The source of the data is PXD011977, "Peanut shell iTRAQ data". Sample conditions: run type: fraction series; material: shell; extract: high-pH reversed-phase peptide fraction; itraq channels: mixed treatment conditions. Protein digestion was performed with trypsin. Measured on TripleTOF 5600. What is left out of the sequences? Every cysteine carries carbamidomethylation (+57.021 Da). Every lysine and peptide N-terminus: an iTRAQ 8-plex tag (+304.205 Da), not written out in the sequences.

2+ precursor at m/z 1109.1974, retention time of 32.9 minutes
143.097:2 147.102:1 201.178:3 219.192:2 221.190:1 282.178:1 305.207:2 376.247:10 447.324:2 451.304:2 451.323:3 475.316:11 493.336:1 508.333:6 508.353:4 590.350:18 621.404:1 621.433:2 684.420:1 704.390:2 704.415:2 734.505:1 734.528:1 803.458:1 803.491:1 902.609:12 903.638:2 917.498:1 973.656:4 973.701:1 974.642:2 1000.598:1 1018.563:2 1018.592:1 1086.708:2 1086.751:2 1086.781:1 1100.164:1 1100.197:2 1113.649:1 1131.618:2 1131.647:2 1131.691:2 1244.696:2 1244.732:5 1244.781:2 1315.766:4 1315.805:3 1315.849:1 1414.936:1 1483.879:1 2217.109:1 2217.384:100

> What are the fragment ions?
590.350  b3
902.609  y6
475.316  b2
376.247  b1
508.333  y2
1244.732  b9
1315.766  b10
451.323  y1
621.433  y3
704.390  b4
1086.708  y8
1131.618  b8
447.324  a2
1018.563  b7
803.458  b5
917.498  b6
734.505  y4
1100.164  precursor-H2O^2

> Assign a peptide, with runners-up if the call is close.
AVN[Deamidated]NVNTIIAPALIGK
Certainty: firm, 98%

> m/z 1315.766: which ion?
At m/z 1315.766: b10, corresponding to the first 10 residues (AVNNVNTIIA), charge 1+.